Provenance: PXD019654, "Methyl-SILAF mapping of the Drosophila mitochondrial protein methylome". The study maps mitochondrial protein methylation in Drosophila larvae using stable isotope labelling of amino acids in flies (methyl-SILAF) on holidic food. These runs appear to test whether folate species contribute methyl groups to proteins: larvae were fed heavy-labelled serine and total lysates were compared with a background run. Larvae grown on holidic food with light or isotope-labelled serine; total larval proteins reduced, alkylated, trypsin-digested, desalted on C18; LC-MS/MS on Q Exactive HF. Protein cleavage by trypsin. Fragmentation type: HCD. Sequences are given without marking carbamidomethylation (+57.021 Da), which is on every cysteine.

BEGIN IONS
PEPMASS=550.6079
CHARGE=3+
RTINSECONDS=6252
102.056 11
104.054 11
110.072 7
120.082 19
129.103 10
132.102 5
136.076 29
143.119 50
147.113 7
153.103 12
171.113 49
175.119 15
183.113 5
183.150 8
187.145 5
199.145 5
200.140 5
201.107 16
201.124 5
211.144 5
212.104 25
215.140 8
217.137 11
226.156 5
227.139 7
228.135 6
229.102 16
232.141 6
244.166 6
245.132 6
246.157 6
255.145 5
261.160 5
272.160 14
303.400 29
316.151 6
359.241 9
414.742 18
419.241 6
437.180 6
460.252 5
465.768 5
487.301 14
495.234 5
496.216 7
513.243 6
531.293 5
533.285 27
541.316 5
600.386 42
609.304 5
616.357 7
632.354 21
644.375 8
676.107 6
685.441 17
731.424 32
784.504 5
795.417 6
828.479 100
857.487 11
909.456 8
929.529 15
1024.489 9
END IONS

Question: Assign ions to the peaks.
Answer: 136.08 immonium Y; 533.29 y4; 632.35 y5; 120.08 immonium F; 175.12 y1; 1024.49 y8; 909.46 y7; 496.22 b5-NH3; 513.24 b5; 795.42 y6; 419.24 y3; 228.14 b2; 609.30 b6-NH3; 495.23 b5-H2O; 255.15 y2-NH3; 200.14 a2

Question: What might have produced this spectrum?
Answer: QVGNNIDNYVNFPR (99%)

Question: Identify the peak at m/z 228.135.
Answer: m/z 228.135 is due to b2, that is, the first 2 residues (QV), charge 1+.

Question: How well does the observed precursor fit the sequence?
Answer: m/z calculated: 550.6059. Resulting error: +3.7 ppm.